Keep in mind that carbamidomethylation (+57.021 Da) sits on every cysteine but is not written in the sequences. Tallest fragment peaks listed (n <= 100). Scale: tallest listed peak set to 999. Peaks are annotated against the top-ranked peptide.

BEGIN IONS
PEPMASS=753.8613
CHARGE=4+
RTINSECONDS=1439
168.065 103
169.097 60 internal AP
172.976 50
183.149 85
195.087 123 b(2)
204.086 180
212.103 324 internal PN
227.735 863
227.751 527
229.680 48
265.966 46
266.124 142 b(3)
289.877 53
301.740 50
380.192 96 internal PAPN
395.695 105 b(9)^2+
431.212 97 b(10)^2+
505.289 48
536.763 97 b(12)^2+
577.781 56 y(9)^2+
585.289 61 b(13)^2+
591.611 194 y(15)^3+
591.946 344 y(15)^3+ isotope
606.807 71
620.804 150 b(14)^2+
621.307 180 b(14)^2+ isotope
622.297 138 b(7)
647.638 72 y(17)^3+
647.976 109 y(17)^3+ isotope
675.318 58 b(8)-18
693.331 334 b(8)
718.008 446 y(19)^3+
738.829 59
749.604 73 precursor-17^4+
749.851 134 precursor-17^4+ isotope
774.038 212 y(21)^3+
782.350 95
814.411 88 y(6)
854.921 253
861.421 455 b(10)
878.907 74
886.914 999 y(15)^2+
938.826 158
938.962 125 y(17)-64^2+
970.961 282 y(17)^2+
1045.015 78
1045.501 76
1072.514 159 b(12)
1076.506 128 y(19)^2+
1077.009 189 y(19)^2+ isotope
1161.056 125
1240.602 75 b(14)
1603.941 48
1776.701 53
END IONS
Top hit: GHAPSTAAPAPNPAPLSSSM(+15.99)QPDEERQPR (confidence 90%)
Theoretical neutral mass: 3011.4155 Da
Intensity explained: 66%
Cleavages seen: 11 of 28
Precursor neutral mass: 3011.416 Da
Order taken from the database: G1-H2, P4-A7, P11-N12, P15-M20, Q21-D23, E24-R29

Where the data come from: Proteins were subjected to digestion with trypsin. Peptides were fragmented with HCD.